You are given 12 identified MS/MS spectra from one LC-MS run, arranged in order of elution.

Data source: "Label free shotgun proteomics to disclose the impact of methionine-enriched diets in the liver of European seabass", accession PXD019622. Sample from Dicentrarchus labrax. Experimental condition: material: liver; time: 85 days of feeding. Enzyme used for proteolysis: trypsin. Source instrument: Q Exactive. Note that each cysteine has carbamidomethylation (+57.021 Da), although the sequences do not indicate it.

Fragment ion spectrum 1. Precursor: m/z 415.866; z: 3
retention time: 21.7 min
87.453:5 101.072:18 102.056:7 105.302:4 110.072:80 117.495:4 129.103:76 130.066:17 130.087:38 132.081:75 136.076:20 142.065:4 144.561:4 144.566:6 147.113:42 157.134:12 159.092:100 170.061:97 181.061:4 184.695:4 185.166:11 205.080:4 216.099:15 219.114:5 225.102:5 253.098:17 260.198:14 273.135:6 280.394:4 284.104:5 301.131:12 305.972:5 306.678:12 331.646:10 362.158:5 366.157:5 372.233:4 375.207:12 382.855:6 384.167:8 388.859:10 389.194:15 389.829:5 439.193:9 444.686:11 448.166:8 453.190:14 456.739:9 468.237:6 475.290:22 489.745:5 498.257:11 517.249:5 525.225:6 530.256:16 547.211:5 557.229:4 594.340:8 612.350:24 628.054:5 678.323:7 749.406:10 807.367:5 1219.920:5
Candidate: WM[Oxidation]YHHSQLK
Conf.: 99%
Molecular formula: C57H80N16O14S
Theoretical neutral mass: 1244.5761 Da
Intensity explained: 56%
Species: Dicentrarchus labrax
Order not shown by the fragments: S6-Q7
Annotation: immonium Q (101.072); immonium H (110.072); y1-H2O (129.103); y1-NH3 (130.087); immonium Y (136.076); y1 (147.113); immonium W (159.092); int(SQ) (216.099); y2 (260.198); int(YH-CO) (273.135); int(YH) (301.131); y5 2+ (306.678); int(HHS) (362.158); y6 2+ (375.207); int(M[Oxidation]YH) (448.166); y7 2+ (456.739); y4 (475.290); y8-CH4SO 2+ (498.257); int(YHHS) (525.225); y8 2+ (530.256); y5-H2O (594.340); y5 (612.350); y6 (749.406)

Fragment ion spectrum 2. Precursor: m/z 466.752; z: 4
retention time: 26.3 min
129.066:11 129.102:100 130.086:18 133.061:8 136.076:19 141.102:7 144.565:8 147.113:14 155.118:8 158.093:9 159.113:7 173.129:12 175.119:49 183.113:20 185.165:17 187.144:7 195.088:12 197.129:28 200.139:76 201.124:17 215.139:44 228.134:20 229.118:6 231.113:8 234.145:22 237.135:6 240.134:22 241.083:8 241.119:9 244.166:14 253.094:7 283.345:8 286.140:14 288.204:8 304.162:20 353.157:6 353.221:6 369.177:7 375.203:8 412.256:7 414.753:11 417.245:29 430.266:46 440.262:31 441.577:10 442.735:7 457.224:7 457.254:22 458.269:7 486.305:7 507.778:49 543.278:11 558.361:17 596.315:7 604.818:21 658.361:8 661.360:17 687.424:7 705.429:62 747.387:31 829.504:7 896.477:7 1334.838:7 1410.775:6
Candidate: KEIGDLGHTGPYRPPAR
Conf.: 90%
Molecular formula: C82H130N26O24
Theoretical neutral mass: 1862.9751 Da
Intensity explained: 29%
Order not shown by the fragments: K1-I3, G4-D5, G7-H8, G10-R13, P14-A16
Annotation: immonium Y (136.076); y1-NH3 (158.093); y1 (175.119); b2-H2O (240.134); b2-NH3 (241.119); int(IGD) (286.140); int(GHTG) (353.157); b3-H2O (353.221); y4 (440.262); y8 2+ (457.254); y9 2+ (507.778); b5 (543.278); y11 2+ (604.818); y12 2+ (661.360); y14 2+ (747.387); y8-NH3 (896.477)

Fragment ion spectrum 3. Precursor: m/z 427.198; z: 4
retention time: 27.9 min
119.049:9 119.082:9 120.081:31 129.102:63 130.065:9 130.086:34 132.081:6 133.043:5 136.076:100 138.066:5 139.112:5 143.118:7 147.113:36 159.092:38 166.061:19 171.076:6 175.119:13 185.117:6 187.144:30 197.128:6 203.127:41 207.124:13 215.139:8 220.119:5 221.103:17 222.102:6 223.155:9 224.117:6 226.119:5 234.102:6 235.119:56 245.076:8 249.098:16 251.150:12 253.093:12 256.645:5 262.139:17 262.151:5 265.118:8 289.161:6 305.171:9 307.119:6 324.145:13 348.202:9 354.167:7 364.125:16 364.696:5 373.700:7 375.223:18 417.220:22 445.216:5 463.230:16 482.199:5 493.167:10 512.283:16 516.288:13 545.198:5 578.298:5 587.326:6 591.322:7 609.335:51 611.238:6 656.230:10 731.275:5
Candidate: TQHDEYWHPHIDK
Conf.: 99%
Molecular formula: C77H104N22O23
Theoretical neutral mass: 1704.7645 Da
Intensity explained: 46%
Species: Dicentrarchus labrax
Order not shown by the fragments: T1-D4, Y6-W7
Annotation: y1-H2O (129.102); y1-NH3 (130.086); immonium Y (136.076); y1 (147.113); immonium W (159.092); y4 2+ (256.645); y2 (262.139); y5 2+ (305.171); int(PHI) (348.202); y6-H2O 2+ (364.696); y6 2+ (373.700); y3 (375.223); int(PHID) (463.230); b4 (482.199); y4 (512.283); int(HDEY) (545.198); y5-H2O (591.322); y5 (609.335); b5 (611.238)

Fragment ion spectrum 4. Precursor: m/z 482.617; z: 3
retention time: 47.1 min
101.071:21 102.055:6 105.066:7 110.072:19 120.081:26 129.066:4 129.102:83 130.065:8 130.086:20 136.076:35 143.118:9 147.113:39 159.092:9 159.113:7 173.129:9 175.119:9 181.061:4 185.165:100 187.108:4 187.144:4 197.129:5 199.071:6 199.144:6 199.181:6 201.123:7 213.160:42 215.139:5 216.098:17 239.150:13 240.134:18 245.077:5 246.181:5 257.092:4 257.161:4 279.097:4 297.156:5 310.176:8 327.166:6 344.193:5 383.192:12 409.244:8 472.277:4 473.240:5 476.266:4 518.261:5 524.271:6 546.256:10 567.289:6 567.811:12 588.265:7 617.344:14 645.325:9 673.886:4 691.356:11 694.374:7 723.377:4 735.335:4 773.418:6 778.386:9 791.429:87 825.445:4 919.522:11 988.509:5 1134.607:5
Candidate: VLVSQKPGLDYVK
Conf.: 99%
Molecular formula: C67H112N16O19
Theoretical neutral mass: 1444.8290 Da
Intensity explained: 69%
Species: Dicentrarchus labrax
Order not shown by the fragments: S4-Q5, G8-L9
Annotation: immonium Q (101.071); y1-H2O (129.102); y1-NH3 (130.086); immonium Y (136.076); y1 (147.113); int(VS-CO) (159.113); a2 (185.165); int(VS) (187.108); b2 (213.160); int(SQ) (216.098); y2 (246.181); int(QK) (257.161); int(DY) (279.097); y5-H2O 2+ (310.176); int(SQK) (344.193); int(PGLD) (383.192); y3 (409.244); y4 (524.271); int(PGLDY) (546.256); y10 2+ (567.811); y11 2+ (617.344); int(PGLDYV) (645.325); y12 2+ (673.886); y6 (694.374); y7-H2O (773.418); y7 (791.429); y8 (919.522); y10 (1134.607)

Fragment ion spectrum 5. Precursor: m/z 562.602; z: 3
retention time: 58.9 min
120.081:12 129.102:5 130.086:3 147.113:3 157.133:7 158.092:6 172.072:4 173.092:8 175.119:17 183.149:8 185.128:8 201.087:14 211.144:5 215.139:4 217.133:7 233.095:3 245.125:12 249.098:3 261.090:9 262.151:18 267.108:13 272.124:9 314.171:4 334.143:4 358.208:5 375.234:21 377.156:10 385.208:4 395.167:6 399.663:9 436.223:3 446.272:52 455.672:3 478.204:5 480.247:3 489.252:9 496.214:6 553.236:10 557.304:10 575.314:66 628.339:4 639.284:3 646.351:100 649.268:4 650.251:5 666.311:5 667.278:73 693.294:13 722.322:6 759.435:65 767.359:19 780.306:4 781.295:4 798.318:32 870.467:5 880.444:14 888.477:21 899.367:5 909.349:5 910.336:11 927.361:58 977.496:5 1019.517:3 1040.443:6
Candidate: HEQTGNMELAEALSR
Conf.: 99%
Molecular formula: C68H112N22O26S
Theoretical neutral mass: 1684.7839 Da
Intensity explained: 86%
Order not shown by the fragments: H1-E2
Annotation: int(LA-CO) (157.133); y1-NH3 (158.092); int(GN) (172.072); int(AE-CO) (173.092); y1 (175.119); int(LA) (185.128); int(AE) (201.087); int(ME-CO) (233.095); y2-NH3 (245.125); b2-H2O (249.098); int(ME) (261.090); y2 (262.151); b2 (267.108); int(AEA) (272.124); int(ELA) (314.171); b6 2+ (334.143); y3-NH3 (358.208); y3 (375.234); b3-H2O (377.156); int(LAEA) (385.208); b3 (395.167); b7 2+ (399.663); y4 (446.272); b8-NH3 2+ (455.672); b4-H2O (478.204); b4 (496.214); b5 (553.236); y5-H2O (557.304); y5 (575.314); y6-H2O (628.339); a6 (639.284); y6 (646.351); b6-H2O (649.268); b6-NH3 (650.251); b6 (667.278); y7 (759.435); b7-H2O (780.306); b7-NH3 (781.295); b7 (798.318); y8-H2O (870.467); y8 (888.477); a8 (899.367); b8-H2O (909.349); b8-NH3 (910.336); b8 (927.361); y9 (1019.517); b9 (1040.443)

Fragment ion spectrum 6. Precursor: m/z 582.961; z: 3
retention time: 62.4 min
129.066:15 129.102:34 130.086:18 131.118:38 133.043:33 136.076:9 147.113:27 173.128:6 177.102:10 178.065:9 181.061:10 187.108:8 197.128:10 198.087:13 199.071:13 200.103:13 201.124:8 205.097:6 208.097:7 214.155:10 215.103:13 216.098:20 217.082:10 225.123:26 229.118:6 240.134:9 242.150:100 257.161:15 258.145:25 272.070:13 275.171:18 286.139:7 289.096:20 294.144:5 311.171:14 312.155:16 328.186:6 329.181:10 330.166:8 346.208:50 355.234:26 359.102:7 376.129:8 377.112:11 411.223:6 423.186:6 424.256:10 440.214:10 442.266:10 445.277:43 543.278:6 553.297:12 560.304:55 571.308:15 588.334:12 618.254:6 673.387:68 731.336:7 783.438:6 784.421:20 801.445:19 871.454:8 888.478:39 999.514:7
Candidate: LQLSECQSQLDVAQK
Conf.: 99%
Molecular formula: C72H123N21O27S
Theoretical neutral mass: 1745.8618 Da
Intensity explained: 83%
Order not shown by the fragments: L1-Q2
Annotation: y1-H2O (129.102); y1-NH3 (130.086); immonium C(cam) (133.043); y1 (147.113); int(LS-CO) (173.128); int(DV-CO) (187.108); int(QS-H2O) (198.087); int(SE-H2O) (199.071); int(AQ) (200.103); int(LS) (201.124); a2 (214.155); int(DV) (215.103); int(QS) (216.098); int(SE) (217.082); b2-NH3 (225.123); int(LD) (229.118); b2 (242.150); y2-H2O (257.161); y2-NH3 (258.145); y2 (275.171); int(DVA) (286.139); int(CQ) (289.096); int(LSE-H2O) (312.155); int(LDV) (328.186); y3-NH3 (329.181); int(LSE) (330.166); y3 (346.208); b3 (355.234); int(SEC-H2O) (359.102); int(CQS) (376.129); int(SEC) (377.112); b4-H2O (424.256); b4 (442.266); y4 (445.277); y5-NH3 (543.278); b5-H2O (553.297); y5 (560.304); b5 (571.308); y6 (673.387); b6 (731.336); y7-H2O (783.438); y7-NH3 (784.421); y7 (801.445); y8-NH3 (871.454); y8 (888.478); y9-NH3 (999.514)

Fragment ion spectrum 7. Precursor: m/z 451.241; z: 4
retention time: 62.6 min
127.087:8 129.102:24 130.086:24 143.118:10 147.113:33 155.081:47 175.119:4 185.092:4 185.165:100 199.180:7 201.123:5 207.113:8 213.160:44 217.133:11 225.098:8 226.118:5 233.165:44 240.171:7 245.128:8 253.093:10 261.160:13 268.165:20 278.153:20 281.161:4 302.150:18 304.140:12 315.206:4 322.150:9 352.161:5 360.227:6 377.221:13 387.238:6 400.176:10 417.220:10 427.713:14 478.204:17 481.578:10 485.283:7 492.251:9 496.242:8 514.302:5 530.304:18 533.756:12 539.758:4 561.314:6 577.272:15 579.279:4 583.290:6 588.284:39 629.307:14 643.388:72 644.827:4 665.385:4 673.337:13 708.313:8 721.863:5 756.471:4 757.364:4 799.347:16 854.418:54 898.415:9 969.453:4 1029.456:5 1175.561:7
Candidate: VIFPGLPSHPQHDVMK
Conf.: 99%
Molecular formula: C83H128N22O21S
Theoretical neutral mass: 1800.9345 Da
Intensity explained: 75%
Species: Dicentrarchus labrax
Order not shown by the fragments: V1-I2
Annotation: int(PG-CO) (127.087); y1-H2O (129.102); y1-NH3 (130.086); y1 (147.113); int(PG) (155.081); int(PS) (185.092); a2 (185.165); b2 (213.160); int(FP-CO) (217.133); int(SH) (225.098); int(PQ) (226.118); int(IF-CO) (233.165); int(FP) (245.128); int(HD) (253.093); int(IF) (261.160); int(PGL) (268.165); y2 (278.153); int(FPG) (302.150); int(PSH-H2O) (304.140); int(PSH) (322.150); int(HDV) (352.161); b3 (360.227); y3 (377.221); y7 2+ (427.713); int(PQHD) (478.204); y13 3+ (481.578); y4 (492.251); y8 2+ (496.242); b5 (514.302); y9 2+ (539.758); int(PQHDV) (577.272); y10-H2O 2+ (579.279); y10 2+ (588.284); y5 (629.307); y11 2+ (644.827); y12 2+ (673.337); int(PQHDVM) (708.313); y13 2+ (721.863); y6 (757.364); y7 (854.418); y10 (1175.561)

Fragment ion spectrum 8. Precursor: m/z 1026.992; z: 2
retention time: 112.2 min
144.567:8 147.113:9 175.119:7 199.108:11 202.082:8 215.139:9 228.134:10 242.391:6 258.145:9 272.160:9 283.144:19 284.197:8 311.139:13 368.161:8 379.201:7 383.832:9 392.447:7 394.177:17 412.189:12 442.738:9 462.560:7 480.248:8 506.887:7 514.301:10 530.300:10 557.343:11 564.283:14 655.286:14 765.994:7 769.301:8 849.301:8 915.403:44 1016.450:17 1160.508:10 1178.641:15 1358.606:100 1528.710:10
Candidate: YFTLGLPTGSTPYGCYQK
Conf.: 99%
Molecular formula: C95H137N21O28S
Theoretical neutral mass: 2051.9663 Da
Intensity explained: 67%
Species: Dicentrarchus labrax
Order not shown by the fragments: Y1-F2, G5-L6, P7-T8, G9-S10, P12-Y13, G14-Q17
Annotation: y1 (147.113); int(PT) (199.108); int(TL) (215.139); y2-NH3 (258.145); int(TLG) (272.160); a2 (283.144); int(LGL) (284.197); b2 (311.139); b3-H2O (394.177); b3 (412.189); b5-H2O (564.283); y5 (655.286); int(PYGCYQ) (769.301); y7 (915.403); y8 (1016.450); y10 (1160.508); y12 (1358.606); y14 (1528.710)

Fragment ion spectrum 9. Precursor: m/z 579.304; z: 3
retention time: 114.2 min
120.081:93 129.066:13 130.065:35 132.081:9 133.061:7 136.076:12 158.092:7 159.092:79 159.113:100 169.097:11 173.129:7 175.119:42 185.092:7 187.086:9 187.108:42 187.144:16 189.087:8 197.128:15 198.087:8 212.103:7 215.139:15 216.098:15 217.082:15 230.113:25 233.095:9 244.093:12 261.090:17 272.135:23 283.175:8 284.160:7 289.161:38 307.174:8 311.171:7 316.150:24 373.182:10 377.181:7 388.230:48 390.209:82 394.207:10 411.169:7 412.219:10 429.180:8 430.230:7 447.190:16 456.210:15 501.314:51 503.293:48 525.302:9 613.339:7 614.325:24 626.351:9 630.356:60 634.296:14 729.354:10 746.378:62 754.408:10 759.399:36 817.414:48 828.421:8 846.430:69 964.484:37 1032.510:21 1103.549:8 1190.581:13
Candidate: AGSLTLTQFADQITNR
Conf.: 99%
Molecular formula: C74H122N22O26
Theoretical neutral mass: 1734.8901 Da
Intensity explained: 48%
Species: Dicentrarchus labrax
Order not shown by the fragments: A1-G2, L4-T5, L6-Q8, D11-Q12
Annotation: immonium F (120.081); b2 (129.066); y1-NH3 (158.092); y1 (175.119); int(LT-CO) (187.144); int(LT-H2O) (197.128); b3-H2O (198.087); int(TQ-H2O) (212.103); int(LT) (215.139); b3 (216.098); int(TQ) (230.113); int(DQ) (244.093); y2-NH3 (272.135); y2 (289.161); y5-H2O 2+ (307.174); b4-H2O (311.171); y3-NH3 (373.182); int(TQF) (377.181); y3 (390.209); b5-H2O (412.219); b5 (430.230); y4 (503.293); b6-H2O (525.302); y5-H2O (613.339); y5-NH3 (614.325); b7-H2O (626.351); y6-NH3 (729.354); y6 (746.378); b8-H2O (754.408); y7 (817.414); y8 (964.484)

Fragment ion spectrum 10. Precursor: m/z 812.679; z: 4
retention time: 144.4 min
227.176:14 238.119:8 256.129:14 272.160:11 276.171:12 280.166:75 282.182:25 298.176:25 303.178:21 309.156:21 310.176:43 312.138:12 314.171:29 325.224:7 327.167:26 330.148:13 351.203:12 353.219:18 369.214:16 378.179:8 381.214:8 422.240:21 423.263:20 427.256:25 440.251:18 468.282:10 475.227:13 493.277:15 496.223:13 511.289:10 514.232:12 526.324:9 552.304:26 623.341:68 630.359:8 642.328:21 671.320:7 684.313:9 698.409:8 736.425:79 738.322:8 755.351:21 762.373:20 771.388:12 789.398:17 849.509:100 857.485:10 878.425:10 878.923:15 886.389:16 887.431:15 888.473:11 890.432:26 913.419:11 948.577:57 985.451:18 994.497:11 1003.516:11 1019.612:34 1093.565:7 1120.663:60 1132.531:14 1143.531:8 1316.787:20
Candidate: SAPALACGNAMVFKPSPMTPVTAVILAEIYK
Conf.: 99%
Molecular formula: C147H239N35O41S3
Theoretical neutral mass: 3246.6855 Da
Intensity explained: 72%
Species: Dicentrarchus labrax
Order not shown by the fragments: S1-P3, G8-A10, M11-V12, F13-T19, P20-V21, Y30-K31
Annotation: int(IL) (227.176); b3-H2O (238.119); b3 (256.129); int(VTA) (272.160); int(FK) (276.171); int(TPV-H2O) (280.166); int(PAL) (282.182); int(TPV) (298.176); b4-H2O (309.156); y2 (310.176); int(PMT-H2O) (312.138); int(LAE) (314.171); b4 (327.167); int(PMT) (330.148); int(APAL) (353.219); int(PVTA) (369.214); b5-H2O (422.240); y3 (423.263); int(ILAE) (427.256); b5 (440.251); int(PVTAV) (468.282); b6-H2O (493.277); b6 (511.289); int(PSPMT) (514.232); y4 (552.304); y5 (623.341); b7 (671.320); y6 (736.425); y7 (849.509); b10 (913.419); y8 (948.577); y9 (1019.612); y10 (1120.663); b12 (1143.531); y12 (1316.787)

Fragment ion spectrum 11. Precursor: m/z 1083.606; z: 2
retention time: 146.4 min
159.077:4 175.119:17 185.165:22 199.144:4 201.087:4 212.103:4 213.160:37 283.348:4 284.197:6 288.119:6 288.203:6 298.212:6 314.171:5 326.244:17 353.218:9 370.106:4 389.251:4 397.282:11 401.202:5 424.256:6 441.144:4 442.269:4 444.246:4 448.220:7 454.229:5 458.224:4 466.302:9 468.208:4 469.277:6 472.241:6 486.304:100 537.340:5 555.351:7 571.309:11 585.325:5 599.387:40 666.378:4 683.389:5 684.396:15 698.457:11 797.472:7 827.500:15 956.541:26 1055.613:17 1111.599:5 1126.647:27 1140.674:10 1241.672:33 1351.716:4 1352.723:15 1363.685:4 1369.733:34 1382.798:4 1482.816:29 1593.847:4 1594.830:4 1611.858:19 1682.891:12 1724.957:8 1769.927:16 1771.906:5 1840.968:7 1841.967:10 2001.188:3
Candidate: VIIASAELQDAVEEVLPTLR
Conf.: 99%
Molecular formula: C96H164N24O32
Theoretical neutral mass: 2165.1943 Da
Intensity explained: 81%
Species: Dicentrarchus labrax
Order not shown by the fragments: V1-I2
Annotation: int(AS) (159.077); y1 (175.119); a2 (185.165); int(AE) (201.087); b2 (213.160); int(SAE) (288.119); y2 (288.203); int(IIA) (298.212); int(AEL) (314.171); b3 (326.244); y3 (389.251); b4 (397.282); int(SAEL) (401.202); b5-H2O (466.302); y4-NH3 (469.277); y4 (486.304); b6-H2O (537.340); b6 (555.351); y5 (599.387); b7-H2O (666.378); b7 (684.396); y6 (698.457); b8 (797.472); y7 (827.500); y8 (956.541); y9 (1055.613); b11 (1111.599); y10 (1126.647); y11 (1241.672); y12-H2O (1351.716); y12 (1369.733); y13 (1482.816); y14-H2O (1593.847); y14-NH3 (1594.830); y14 (1611.858); y15 (1682.891); y16 (1769.927); y17 (1840.968); y17 13C (1841.967)

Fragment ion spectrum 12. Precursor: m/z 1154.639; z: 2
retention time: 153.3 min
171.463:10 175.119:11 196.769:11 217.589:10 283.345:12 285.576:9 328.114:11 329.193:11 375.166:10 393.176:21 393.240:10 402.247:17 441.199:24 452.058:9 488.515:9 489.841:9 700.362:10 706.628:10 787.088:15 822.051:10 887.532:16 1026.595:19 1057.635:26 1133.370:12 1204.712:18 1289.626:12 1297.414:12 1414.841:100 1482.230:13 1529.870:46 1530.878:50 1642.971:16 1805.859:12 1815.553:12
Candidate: VSSFASSIDPIFGIVSSLVGVAR
Conf.: 90%
Molecular formula: C105H170N26O32
Theoretical neutral mass: 2307.2474 Da
Intensity explained: 53%
Species: Dicentrarchus labrax
Order not shown by the fragments: V1-S7, P10-I11, G13-I14, V15-V19, G20-A22
Annotation: y1 (175.119); int(SSFA) (393.176); y4 (402.247); y9 (887.532); y11 (1057.635); y12 (1204.712); y14 (1414.841); y15 (1529.870); y15 13C (1530.878); y16 (1642.971)